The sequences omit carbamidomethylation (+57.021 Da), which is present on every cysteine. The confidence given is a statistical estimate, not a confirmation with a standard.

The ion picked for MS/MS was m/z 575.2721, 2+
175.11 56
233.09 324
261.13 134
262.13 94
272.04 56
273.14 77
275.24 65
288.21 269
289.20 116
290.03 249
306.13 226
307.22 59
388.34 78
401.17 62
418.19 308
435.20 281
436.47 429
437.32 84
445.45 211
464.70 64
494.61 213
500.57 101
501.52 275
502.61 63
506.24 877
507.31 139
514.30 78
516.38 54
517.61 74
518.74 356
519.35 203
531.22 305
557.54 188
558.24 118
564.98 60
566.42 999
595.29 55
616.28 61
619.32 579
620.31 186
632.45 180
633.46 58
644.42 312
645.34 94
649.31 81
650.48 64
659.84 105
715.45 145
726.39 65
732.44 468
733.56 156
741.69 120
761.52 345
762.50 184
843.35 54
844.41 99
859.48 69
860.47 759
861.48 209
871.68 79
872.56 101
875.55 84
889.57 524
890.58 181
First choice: CEQLLAEMR
Confidence: high
Modifications: only the fixed ones; Molecular formula: C46H80N14O16S2; Calculated monoisotopic mass: 1148.5318 Da; Precursor mass error: -1.9 ppm; Explained intensity: 55%; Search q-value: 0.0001; Source protein: Mitochondrial RNA binding complex 1 subunit (Tb10.70.7960, Q38CK0); Residues: 163-171; Protein's organism: Trypanosoma brucei; Residues whose order the peaks leave open: C1-E2
Fragment assignments:
566.42	p-H2O 2+
506.24	y4
860.47	y7
619.32	y5
732.44	y6
644.42	b5
418.19	b3
531.22	b4
435.20	y3
288.21	y2-H2O
290.03	b2
306.13	y2
861.48	y7 iso1
620.31	y5 iso1
733.56	y6 iso1
715.45	b6 or y6-NH3
507.31	y4 iso1
844.41	b7
645.34	b5 iso1
514.30	b4-NH3
401.17	b3-NH3
616.28	a5
272.04	b2-H2O
175.11	y1
843.35	y7-NH3

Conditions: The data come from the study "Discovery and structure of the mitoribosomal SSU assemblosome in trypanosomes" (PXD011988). Source species: Trypanosoma brucei brucei TREU927. The proteins underwent trypsin digestion. For these measurements the instrument was LTQ Orbitrap Elite. Fragment masses are of low resolution, good to about 0.5 m/z.